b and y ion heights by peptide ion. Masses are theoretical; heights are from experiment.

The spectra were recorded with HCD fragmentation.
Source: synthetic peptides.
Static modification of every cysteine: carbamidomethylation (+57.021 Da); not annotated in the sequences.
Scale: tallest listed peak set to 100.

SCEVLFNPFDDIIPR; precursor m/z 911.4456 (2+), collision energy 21
175.119; 2 <y1>
248.070; 11 <b2>
272.172; 100 <y2>
377.113; 30 <b3>
385.256; 20 <y3>
476.181; 48 <b4>
589.265; 38 <b5>
613.367; 7 <y5>
736.333; 30 <b6>
850.376; 27 <b7>
972.515; 87 <y8>
1086.558; 55 <y9>
1233.626; 57 <y10>
1346.710; 32 <y11>
1437.635; 8 <b12>
1445.779; 6 <y12>
1550.720; 20 <b13>

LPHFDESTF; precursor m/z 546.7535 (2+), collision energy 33
166.086; 100 <y1>
211.144; 4 <b2>
267.134; 26 <y2>
348.203; 11 <b3>
370.174; 1 <b6 2+>
495.271; 5 <b4>
598.235; 11 <y5>
610.298; 8 <b5>
739.341; 14 <b6>
826.373; 13 <b7>
927.421; 6 <b8>

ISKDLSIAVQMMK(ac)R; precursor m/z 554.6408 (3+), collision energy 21
175.119; 8 <y1>
201.123; 3 <b2>
238.636; 2 <y3 2+>
304.156; 9 <y4 2+>
329.218; 1 <b3>
345.224; 11 <y2>
368.186; 30 <y5 2+>
379.226; 6 <b7 2+>
414.745; 46 <b8 2+>
417.720; 38 <y6 2+>
453.238; 10 <y7 2+>
464.279; 25 <b9 2+>
476.265; 48 <y3>
528.308; 32 <b10 2+>
557.329; 6 <b5>
593.829; 12 <b11 2+>
607.305; 92 <y4>
644.361; 9 <b6>
731.399; 3 <y12 2+>
735.364; 100 <y5>
757.445; 20 <b7>
774.915; 7 <y13 2+>
828.483; 66 <b8>
834.432; 23 <y6>
905.470; 9 <y7>
927.551; 22 <b9>
1055.609; 10 <b10>
1186.650; 2 <b11>

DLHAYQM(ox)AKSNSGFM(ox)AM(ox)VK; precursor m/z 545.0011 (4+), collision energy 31
147.113; 22 <y1>
219.111; 4 <b4 2+>
229.118; 4 <b2>
246.181; 13 <y2>
306.148; 15 <y5 2+>
364.672; 8 <b6 2+>
366.177; 28 <b3>
379.682; 20 <y6 2+>
393.217; 17 <y3>
408.193; 3 <y7 2+>
437.214; 23 <b4>
438.189; 8 <b7 2+>
464.254; 78 <y4>
473.708; 4 <b8 2+>
581.271; 4 <b10 2+>
600.278; 18 <b5>
611.289; 100 <y5>
638.293; 25 <b11 2+>
651.813; 4 <y12 2+>
681.809; 6 <b12 2+>
710.320; 37 <b13 2+>
725.330; 6 <y13 2+>
728.336; 16 <b6>
758.358; 18 <y6>
783.854; 11 <b14 2+>
815.379; 6 <y7>
875.372; 16 <b7>
892.890; 3 <b16 2+>
946.409; 28 <b8>
1074.504; 3 <b9>

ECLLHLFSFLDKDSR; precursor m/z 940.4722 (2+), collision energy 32
175.119; 15 <y1>
262.151; 80 <y2>
290.081; 24 <b2>
377.178; 5 <y3>
403.165; 37 <b3>
505.273; 37 <y4>
516.249; 7 <b4>
614.322; 5 <y10 2+>
620.300; 7 <y5>
653.308; 37 <b5>
682.852; 51 <y11 2+>
733.384; 10 <y6>
739.394; 15 <y12 2+>
766.392; 24 <b6>
795.936; 7 <y13 2+>
853.416; 7 <b14 2+>
875.951; 5 <y14 2+>
880.452; 15 <y7>
913.460; 12 <b7>
967.484; 41 <y8>
1114.553; 100 <y9>
1227.637; 83 <y10>
1364.696; 66 <y11>
1375.672; 7 <b11>
1477.780; 12 <y12>
1590.864; 5 <y13>
1618.793; 15 <b13>

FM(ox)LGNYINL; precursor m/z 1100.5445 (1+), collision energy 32
246.145; 13 <y2>
295.111; 100 <b2>
359.229; 5 <y3>
408.195; 37 <b3>
465.217; 16 <b4>
579.260; 34 <b5>
742.323; 75 <b6>
806.441; 3 <y7>
855.407; 13 <b7>

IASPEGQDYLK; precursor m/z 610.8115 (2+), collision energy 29
147.113; 10 <y1>
185.128; 51 <b2>
260.197; 5 <y2>
272.160; 18 <b3>
423.260; 9 <y3>
475.235; 100 <y8 2+>
518.751; 49 <y9 2+>
538.287; 5 <y4>
666.346; 3 <y5>
723.367; 37 <y6>
852.410; 26 <y7>
949.463; 68 <y8>
1036.495; 46 <y9>
1107.532; 22 <y10>

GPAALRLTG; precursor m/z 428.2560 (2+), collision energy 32
155.081; 36 <b2>
177.087; 4 <y2>
226.119; 17 <b3>
297.156; 3 <b4>
399.745; 11 <y8 2+>
446.272; 10 <y4>
559.356; 31 <y5>
566.341; 4 <b6>
630.393; 62 <y6>
679.425; 2 <b7>
701.430; 100 <y7>

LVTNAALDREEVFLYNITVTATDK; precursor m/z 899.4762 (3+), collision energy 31
147.113; 16 <y1>
213.160; 44 <b2>
262.140; 17 <y2>
314.207; 11 <b3>
363.187; 25 <y3>
428.250; 8 <b4>
434.225; 27 <y4>
499.287; 8 <b5>
535.272; 62 <y5>
606.815; 19 <b11 2+>
634.341; 44 <y6>
656.349; 18 <b12 2+>
729.883; 11 <b13 2+>
735.388; 100 <y7>
786.425; 7 <b14 2+>
848.472; 35 <y8>
962.515; 64 <y9>
981.520; 10 <b17 2+>
1007.510; 7 <y17 2+>
1064.052; 8 <y18 2+>
1125.579; 58 <y10>
1135.089; 7 <y20 2+>
1192.111; 9 <y21 2+>
1212.622; 38 <b11>
1238.663; 16 <y11>
1242.635; 26 <y22 2+>
1311.690; 43 <b12>
1385.731; 17 <y12>
1458.759; 32 <b13>
1571.843; 8 <b14>

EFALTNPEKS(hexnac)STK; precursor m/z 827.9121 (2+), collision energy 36
147.113; 13 <y1>
248.160; 6 <y2>
277.118; 77 <b2>
335.193; 10 <y3>
348.155; 100 <b3>
461.239; 14 <b4>
562.287; 5 <b5>
676.330; 4 <b6>
979.494; 5 <y7>

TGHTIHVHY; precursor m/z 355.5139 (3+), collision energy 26
159.076; 28 <b2>
182.081; 77 <y1>
278.137; 21 <y4 2+>
296.135; 35 <b3>
319.140; 100 <y2>
324.167; 19 <b6 2+>
385.203; 17 <y6 2+>
397.183; 23 <b4>
418.208; 42 <y3>
442.230; 24 <b8 2+>
453.733; 62 <y7 2+>
482.243; 78 <y8 2+>
555.267; 44 <y4>
647.326; 25 <b6>
668.352; 25 <y5>
746.394; 18 <b7>
769.399; 45 <y6>

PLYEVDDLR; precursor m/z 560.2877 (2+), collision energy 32
175.119; 11 <y1>
211.144; 45 <b2>
288.203; 64 <y2>
374.207; 8 <b3>
403.230; 10 <y3>
503.250; 8 <b4>
518.257; 8 <y4>
602.318; 2 <b5>
617.325; 21 <y5>
717.345; 2 <b6>
746.368; 30 <y6>
832.372; 4 <b7>
909.431; 100 <y7>
1022.515; 29 <y8>

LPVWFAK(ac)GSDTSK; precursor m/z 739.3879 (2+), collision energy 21
147.113; 5 <y1>
211.144; 25 <b2>
234.145; 6 <y2>
310.213; 33 <b3>
335.193; 12 <y3>
450.219; 3 <y4>
496.292; 27 <b4>
537.251; 8 <y5>
572.295; 2 <b10 2+>
584.785; 10 <y10 2+>
594.273; 36 <y6>
634.320; 19 <y11 2+>
643.360; 22 <b5>
682.846; 100 <y12 2+>
714.397; 13 <b6>
764.378; 24 <y7>
835.416; 39 <y8>
884.503; 20 <b7>
982.484; 64 <y9>
1143.583; 13 <b10>
1168.563; 70 <y10>
1267.632; 29 <y11>

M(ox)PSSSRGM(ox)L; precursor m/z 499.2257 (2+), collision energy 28
132.102; 12 <y1>
245.095; 64 <b2>
279.137; 3 <y2>
332.127; 11 <b3>
333.666; 1 <y6 2+>
336.159; 4 <y3>
360.161; 2 <b7 2+>
377.182; 3 <y7 2+>
419.159; 2 <b4>
425.708; 66 <y8 2+>
433.678; 27 <b8 2+>
492.260; 3 <y4>
579.292; 23 <y5>
662.293; 2 <b6>
666.324; 57 <y6>
719.314; 2 <b7>
753.356; 100 <y7>
850.409; 67 <y8>